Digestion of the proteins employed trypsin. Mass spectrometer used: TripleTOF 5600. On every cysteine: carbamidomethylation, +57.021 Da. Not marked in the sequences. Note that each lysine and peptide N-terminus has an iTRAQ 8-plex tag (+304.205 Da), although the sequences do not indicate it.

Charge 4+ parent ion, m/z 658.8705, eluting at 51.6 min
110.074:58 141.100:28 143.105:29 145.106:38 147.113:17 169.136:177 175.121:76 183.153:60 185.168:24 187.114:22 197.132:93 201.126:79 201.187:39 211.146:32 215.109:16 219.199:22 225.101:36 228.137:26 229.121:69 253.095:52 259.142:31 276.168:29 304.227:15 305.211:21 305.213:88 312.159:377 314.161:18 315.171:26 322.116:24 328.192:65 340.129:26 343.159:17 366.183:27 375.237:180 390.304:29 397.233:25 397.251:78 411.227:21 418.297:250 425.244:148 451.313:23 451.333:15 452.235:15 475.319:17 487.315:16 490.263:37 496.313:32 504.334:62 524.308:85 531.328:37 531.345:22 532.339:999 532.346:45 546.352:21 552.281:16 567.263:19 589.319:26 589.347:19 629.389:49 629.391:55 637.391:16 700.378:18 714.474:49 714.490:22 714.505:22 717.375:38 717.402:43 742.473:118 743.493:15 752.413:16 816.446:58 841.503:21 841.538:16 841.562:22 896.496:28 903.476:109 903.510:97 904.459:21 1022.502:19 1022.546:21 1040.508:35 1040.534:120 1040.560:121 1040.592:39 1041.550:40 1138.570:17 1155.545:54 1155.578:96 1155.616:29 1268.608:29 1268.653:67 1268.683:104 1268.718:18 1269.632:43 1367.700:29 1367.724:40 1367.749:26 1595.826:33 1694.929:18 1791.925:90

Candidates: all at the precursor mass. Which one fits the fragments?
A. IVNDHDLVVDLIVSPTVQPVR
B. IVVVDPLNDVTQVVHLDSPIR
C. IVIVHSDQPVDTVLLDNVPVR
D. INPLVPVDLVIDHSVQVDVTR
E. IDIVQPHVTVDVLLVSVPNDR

Option D: INPLVPVDLVIDHSVQVDVTR.

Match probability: 99%
Peak labels: 110.07 (H immonium), 175.12 (y1), 211.15 (internal PL), 253.10 (internal DH), 259.14 (y2-NH3), 276.17 (y2), 305.21 (tag ion), 343.16 (internal QVD), 375.24 (y3), 390.30 (a1), 418.30 (b1), 490.26 (y4), 524.31 (internal PVDLV), 532.34 (b2), 589.32 (y5), 629.39 (b3), 637.39 (internal PVDLVI), 717.40 (y6), 742.47 (b4), 816.45 (y7), 841.54 (b5), 896.50 (y16++), 903.48 (y8), 1022.55 (y9-H2O), 1040.56 (y9), 1138.57 (y10-NH3), 1155.58 (y10), 1268.65 (y11), 1367.72 (y12), 1595.83 (y14), 1694.93 (y15), 1791.93 (y16)